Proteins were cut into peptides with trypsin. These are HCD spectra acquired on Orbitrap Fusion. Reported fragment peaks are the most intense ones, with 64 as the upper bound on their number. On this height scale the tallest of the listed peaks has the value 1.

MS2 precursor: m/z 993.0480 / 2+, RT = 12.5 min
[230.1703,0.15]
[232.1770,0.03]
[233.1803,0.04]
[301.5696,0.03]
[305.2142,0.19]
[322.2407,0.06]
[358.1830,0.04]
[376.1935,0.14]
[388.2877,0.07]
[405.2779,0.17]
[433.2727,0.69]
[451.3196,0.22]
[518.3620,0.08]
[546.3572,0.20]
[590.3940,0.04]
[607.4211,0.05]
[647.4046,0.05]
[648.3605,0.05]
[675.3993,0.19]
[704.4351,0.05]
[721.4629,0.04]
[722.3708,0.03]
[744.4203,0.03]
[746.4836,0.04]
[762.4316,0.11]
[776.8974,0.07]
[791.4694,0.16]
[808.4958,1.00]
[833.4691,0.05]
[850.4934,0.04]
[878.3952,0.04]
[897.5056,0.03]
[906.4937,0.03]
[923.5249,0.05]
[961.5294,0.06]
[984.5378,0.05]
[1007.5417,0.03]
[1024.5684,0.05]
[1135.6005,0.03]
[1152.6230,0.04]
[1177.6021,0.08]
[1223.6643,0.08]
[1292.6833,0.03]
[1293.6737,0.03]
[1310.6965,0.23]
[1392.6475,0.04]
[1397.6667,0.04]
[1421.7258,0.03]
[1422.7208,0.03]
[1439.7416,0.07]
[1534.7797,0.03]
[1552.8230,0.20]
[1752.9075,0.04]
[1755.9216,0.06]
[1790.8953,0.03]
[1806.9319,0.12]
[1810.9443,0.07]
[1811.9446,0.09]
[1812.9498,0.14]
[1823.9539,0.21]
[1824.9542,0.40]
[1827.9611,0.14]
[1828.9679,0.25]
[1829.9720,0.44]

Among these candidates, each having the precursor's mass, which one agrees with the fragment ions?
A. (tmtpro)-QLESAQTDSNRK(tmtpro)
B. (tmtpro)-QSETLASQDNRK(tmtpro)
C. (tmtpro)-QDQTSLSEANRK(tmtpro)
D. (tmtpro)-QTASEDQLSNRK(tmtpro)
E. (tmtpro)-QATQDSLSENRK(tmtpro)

A
Matching the b and y ions to the spectrum gives 19 for A, 6 for B, 6 for C, 8 for D and 8 for E.

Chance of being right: 99%
Labelled peaks:
305.2142 → whole tag
358.1830 → int(SNR)
405.2779 → a1
433.2727 → b1
451.3196 → y1
518.3620 → a2
546.3572 → b2
590.3940 → y2-NH3
607.4211 → y2
647.4046 → a3
675.3993 → b3
704.4351 → y3-NH3
721.4629 → y3
744.4203 → b4-H2O
762.4316 → b4
791.4694 → y4-NH3
808.4958 → y4
833.4691 → b5
906.4937 → y5-NH3
923.5249 → y5
961.5294 → b6
984.5378 → prec-NH3++
1007.5417 → y6-NH3
1024.5684 → y6
1135.6005 → y7-NH3
1152.6230 → y7
1177.6021 → b8
1223.6643 → y8
1292.6833 → y9-H2O
1293.6737 → y9-NH3
1310.6965 → y9
1421.7258 → y10-H2O
1422.7208 → y10-NH3
1439.7416 → y10
1534.7797 → b11
1552.8230 → y11